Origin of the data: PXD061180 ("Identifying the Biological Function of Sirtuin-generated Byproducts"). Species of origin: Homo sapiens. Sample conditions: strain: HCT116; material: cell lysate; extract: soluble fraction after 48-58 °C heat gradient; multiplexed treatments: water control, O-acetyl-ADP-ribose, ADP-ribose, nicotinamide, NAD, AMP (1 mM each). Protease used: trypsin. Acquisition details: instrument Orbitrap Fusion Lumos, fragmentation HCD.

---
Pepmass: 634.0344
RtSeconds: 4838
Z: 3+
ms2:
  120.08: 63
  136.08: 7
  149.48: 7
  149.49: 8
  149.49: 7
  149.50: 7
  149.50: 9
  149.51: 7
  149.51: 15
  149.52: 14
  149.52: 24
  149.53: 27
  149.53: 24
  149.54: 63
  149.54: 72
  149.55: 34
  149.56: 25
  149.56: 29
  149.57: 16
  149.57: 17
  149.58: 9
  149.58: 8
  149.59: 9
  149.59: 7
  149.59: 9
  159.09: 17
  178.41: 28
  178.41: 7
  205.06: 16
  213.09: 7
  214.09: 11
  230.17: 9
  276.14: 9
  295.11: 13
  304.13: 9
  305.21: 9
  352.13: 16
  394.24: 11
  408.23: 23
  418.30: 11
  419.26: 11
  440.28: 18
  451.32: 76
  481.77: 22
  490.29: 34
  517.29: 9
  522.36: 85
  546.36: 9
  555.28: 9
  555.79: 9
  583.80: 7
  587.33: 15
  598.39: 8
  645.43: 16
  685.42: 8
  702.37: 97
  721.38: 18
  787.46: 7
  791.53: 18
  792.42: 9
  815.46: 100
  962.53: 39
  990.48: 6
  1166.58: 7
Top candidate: [+304.2071]-NAPDIFM[+15.9949]GVLAK[+304.2071] 99%
Modifications: a TMTpro tag on the N-terminus, oxidation on M7 and a TMTpro tag on K12
Matched intensity: 42%
Measured neutral mass: 1899.081 Da
Specificity: one end was not made by the enzyme
Residues the ladder does not order: P3-D4, V9-L10
Peak assignments: 451.32 y1, 522.36 y2, 791.53 y5, 419.26 b1, 490.29 b2, 702.37 b4, 815.46 b5, 962.53 b6, 1166.58 b8, 787.46 a5, 304.13 internal M[+15.9949]GV, 352.13 internal FM[+15.9949]G, 120.08 F immonium, 305.21 tag ion